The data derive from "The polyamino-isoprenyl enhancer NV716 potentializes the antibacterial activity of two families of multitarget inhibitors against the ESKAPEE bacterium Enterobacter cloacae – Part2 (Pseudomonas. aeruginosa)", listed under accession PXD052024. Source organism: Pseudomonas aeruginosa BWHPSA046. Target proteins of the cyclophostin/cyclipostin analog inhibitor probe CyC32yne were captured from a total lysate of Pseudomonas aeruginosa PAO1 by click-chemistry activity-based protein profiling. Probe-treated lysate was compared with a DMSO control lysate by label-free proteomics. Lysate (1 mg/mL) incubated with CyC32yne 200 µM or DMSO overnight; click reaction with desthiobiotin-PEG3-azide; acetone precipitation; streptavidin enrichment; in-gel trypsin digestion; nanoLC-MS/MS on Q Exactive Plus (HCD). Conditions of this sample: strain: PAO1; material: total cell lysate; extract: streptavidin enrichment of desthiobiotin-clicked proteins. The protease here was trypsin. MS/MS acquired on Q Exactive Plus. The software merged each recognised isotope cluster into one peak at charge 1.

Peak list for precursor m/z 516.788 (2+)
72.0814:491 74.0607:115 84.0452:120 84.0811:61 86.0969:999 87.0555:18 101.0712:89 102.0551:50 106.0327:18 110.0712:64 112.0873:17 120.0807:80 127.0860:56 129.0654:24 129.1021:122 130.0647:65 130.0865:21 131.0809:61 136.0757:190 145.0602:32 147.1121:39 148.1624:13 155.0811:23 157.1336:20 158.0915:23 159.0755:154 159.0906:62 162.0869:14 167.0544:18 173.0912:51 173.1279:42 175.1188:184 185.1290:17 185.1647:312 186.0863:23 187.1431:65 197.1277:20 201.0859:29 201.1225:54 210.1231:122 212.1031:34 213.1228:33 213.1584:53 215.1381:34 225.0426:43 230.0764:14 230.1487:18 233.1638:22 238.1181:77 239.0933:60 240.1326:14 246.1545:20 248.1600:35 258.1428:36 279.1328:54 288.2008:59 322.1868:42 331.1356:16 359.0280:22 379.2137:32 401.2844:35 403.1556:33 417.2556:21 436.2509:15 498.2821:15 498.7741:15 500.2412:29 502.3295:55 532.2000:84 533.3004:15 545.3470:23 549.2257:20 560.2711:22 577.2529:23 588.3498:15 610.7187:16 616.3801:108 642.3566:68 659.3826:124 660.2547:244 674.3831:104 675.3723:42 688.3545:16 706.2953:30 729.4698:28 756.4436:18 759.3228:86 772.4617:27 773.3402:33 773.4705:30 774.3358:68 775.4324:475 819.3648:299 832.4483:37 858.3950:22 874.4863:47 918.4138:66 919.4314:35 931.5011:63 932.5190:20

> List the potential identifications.
TGVTD[Carbamidomethyl]TILR
Conf.: fairly confident, 90%

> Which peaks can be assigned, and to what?
72.0814	immonium V
74.0607	a(1)
86.0969	immonium L/I
112.0873	immonium R-NH3
131.0809	a(2)
158.0915	y(1)-NH3
159.0755	b(2)
173.1279	VT-CO internal
175.1188	y(1)
187.1431	TI-CO internal
197.1277	TI-H2O internal
201.1225	VT internal
215.1381	TI internal
230.1487	a(3)
240.1326	b(3)-H2O
258.1428	b(3)
288.2008	y(2)
379.2137	y(6)-H2O++
401.2844	y(3)
502.3295	y(4)
674.3831	y(5)
775.4324	y(6)
874.4863	y(7)
931.5011	y(8)

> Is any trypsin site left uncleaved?
None present.

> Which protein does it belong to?
2-oxoglutarate carboxylase large subunit (cfiA, A0A072ZGL4), residues 10 to 18 (shared; other genes: 3).